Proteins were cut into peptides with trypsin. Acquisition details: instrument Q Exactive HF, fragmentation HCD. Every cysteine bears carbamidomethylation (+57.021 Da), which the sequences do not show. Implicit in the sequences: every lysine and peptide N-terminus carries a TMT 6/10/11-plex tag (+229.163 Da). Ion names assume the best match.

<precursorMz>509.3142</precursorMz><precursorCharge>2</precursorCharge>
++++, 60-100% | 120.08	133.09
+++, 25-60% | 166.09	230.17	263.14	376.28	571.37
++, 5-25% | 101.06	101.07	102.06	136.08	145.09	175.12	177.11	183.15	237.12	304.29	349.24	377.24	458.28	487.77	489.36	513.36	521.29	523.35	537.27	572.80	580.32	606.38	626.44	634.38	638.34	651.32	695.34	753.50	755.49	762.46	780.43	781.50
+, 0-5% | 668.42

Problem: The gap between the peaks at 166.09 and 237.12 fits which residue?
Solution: Gap of 71.03 observed, consistent with residue mass 71.04 for alanine (A).

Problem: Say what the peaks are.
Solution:
m/z 120.08: F immonium
m/z 166.09: y1
m/z 571.37: b3
m/z 230.17: whole tag
m/z 781.50: b5
m/z 237.12: y2
m/z 458.28: b2
m/z 102.06: E immonium
m/z 668.42: b4

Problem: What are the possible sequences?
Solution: {"EVLPLAF": 0.95}

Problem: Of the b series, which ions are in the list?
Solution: b2, b3, b4 and b5.